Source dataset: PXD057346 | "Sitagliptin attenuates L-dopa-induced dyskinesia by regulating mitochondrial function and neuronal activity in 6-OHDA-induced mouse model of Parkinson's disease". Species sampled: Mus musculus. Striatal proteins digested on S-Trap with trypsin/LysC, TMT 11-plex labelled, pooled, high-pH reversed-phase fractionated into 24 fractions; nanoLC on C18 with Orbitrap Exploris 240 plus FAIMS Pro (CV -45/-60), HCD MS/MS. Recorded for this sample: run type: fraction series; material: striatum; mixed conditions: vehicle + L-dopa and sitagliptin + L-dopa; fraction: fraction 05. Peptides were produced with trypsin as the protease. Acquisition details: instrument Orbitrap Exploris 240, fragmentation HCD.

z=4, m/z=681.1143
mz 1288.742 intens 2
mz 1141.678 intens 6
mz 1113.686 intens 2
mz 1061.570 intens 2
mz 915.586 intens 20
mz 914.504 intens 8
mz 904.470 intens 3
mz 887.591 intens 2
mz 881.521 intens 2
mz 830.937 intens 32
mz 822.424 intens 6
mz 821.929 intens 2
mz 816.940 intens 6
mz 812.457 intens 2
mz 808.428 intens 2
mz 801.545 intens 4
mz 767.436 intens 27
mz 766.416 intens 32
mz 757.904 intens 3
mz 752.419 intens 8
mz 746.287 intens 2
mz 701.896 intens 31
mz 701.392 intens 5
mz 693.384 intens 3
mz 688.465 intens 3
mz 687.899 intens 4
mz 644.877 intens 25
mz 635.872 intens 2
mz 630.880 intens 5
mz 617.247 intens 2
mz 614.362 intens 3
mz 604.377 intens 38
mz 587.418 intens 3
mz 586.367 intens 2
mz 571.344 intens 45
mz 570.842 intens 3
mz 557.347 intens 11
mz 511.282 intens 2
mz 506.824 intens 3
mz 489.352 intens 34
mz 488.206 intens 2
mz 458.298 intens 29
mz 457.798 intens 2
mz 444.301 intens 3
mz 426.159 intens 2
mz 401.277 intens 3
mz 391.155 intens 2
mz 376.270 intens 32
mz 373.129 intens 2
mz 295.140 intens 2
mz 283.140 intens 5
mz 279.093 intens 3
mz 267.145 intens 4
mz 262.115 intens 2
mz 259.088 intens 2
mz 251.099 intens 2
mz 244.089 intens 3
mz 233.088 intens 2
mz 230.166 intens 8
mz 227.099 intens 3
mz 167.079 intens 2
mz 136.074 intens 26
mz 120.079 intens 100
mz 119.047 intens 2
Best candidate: [TMT6plex]-K[TMT6plex]TLNPEFNEEFFYDIK[TMT6plex] (almost certain)
PTMs: a TMT 6/10/11-plex tag on the N-terminus, a TMT 6/10/11-plex tag on K1 and a TMT 6/10/11-plex tag on K16
Monoisotopic mass: 2720.4670 Da
Error: -14.3 ppm
Matched intensity: 90%
Bond coverage: 15 of 15
Neutral mass: 2720.428 Da
Assignments: 376.27 [y1]; 489.35 [y2]; 604.38 [y3]; 767.44 [y4]; 914.50 [y5]; 1061.57 [y6]; 587.42 [b1]; 688.47 [b2]; 801.55 [b3]; 401.28 [b3 2+]; 915.59 [b4]; 458.30 [b4 2+]; 506.82 [b5 2+]; 1141.68 [b6]; 571.34 [b6 2+]; 1288.74 [b7]; 644.88 [b7 2+]; 701.90 [b8 2+]; 766.42 [b9 2+]; 830.94 [b10 2+]; 904.47 [b11 2+]; 586.37 [y3-H2O]; 635.87 [b7-H2O 2+]; 693.38 [b8-NH3 2+]; 757.90 [b9-NH3 2+]; 821.93 [b10-H2O 2+]; 822.42 [b10-NH3 2+]; 887.59 [a4]; 1113.69 [a6]; 227.10 [int. PE]; 244.09 [int. NE]; 251.10 [int. YD-CO]; 259.09 [int. EE]; 262.12 [int. FN]; 267.15 [int. FF-CO]; 279.09 [int. YD]; 295.14 [int. FF]; 373.13 [int. NEE]; 391.16 [int. EFN]; 426.16 [int. FYD]; 488.21 [int. NPEF]; 617.25 [int. PEFNE]; 746.29 [int. PEFNEE]; 120.08 [imm. F]; 136.07 [imm. Y]; 230.17 [tag ion]